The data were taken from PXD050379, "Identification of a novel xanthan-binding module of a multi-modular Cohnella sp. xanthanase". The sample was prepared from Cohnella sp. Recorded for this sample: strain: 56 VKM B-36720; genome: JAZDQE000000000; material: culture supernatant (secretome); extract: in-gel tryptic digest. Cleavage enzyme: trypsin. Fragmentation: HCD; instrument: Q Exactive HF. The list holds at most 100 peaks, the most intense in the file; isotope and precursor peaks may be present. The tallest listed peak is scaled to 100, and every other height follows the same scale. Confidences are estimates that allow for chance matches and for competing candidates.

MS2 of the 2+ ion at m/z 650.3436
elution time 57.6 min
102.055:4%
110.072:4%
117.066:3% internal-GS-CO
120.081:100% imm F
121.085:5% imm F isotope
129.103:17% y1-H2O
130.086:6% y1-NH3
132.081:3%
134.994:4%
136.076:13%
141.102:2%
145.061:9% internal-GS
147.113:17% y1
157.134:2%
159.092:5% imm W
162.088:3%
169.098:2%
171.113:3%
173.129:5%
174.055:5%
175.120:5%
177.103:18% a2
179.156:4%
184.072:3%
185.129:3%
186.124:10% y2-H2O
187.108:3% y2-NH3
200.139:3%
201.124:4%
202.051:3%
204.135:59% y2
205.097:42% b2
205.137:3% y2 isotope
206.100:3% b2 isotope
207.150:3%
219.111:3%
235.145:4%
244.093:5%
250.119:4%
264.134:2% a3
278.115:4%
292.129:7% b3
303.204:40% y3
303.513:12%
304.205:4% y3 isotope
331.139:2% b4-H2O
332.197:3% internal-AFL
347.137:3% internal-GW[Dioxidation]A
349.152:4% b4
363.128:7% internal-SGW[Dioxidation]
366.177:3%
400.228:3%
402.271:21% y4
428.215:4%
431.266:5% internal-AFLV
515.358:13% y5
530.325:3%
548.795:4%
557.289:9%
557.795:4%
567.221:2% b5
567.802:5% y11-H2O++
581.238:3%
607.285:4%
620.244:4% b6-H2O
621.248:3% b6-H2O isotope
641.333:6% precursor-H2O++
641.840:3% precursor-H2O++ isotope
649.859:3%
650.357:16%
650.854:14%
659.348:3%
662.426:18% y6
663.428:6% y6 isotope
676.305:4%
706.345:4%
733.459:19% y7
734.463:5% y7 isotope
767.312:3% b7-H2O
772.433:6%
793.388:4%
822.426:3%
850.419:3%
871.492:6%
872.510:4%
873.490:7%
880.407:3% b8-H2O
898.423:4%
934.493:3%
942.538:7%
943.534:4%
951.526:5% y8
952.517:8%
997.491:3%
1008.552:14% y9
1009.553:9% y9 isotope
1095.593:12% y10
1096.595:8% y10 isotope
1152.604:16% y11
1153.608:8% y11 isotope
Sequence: FGSGW[Dioxidation]AFLVVGK 0.90
Modifications: dioxidation on W5
Molecular formula: C63H90N14O16
Theoretical neutral mass: 1298.6659 Da
Bonds covered: 11 of 11
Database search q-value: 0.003
Protein: Superoxide dismutase (KB449_25330, A0ABT6TNJ4)
Neutral mass: 1298.673 Da
Residues whose order the peaks leave open: none